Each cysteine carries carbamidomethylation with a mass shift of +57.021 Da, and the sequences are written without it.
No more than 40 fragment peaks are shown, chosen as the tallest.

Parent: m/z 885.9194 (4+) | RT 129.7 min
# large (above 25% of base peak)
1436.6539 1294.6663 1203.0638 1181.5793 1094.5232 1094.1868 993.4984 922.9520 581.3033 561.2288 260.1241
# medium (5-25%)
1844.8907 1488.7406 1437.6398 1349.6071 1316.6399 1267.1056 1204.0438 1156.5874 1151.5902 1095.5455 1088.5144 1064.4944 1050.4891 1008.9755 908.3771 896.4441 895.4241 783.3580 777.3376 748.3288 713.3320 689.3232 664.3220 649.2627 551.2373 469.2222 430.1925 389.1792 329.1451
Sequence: [+42.0106]-TTSTSNQM[+15.9949]VKPYQGDPQMGHLSTPISDSAFTR
Posterior probability: 90%
Error: +5.3 ppm
Intensity explained: 56%
Bonds covered: 12 of 31
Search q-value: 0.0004
Precursor neutral mass: 3539.648 Da
Assigned peaks:
* 389.1792 = int(PYQ)
* 551.2373 = int(PQMGH)
* 561.2288 = int(PYQGD)
* 581.3033 = y5
* 664.3220 = int(PQMGHL)
* 783.3580 = y7
* 896.4441 = y8
* 922.9520 = y17++
* 993.4984 = y9
* 1008.9755 = y19++
* 1064.4944 = y20-NH3++
* 1181.5793 = y11
* 1203.0638 = y22++
* 1267.1056 = y23++
* 1294.6663 = y12
* 1316.6399 = y24++
* 1488.7406 = y14
* 1844.8907 = y17

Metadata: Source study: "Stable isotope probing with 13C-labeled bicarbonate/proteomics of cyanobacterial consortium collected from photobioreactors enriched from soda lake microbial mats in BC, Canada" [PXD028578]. Biological source: Phormidium sp. OSCR. The sample: material: cell pellet; treatment: 13C-bicarbonate (2% 13C); setting: stirred photobioreactor, 16:8 h light:dark. Enzyme used for proteolysis: trypsin. Spectra were recorded on Q Exactive using HCD fragmentation.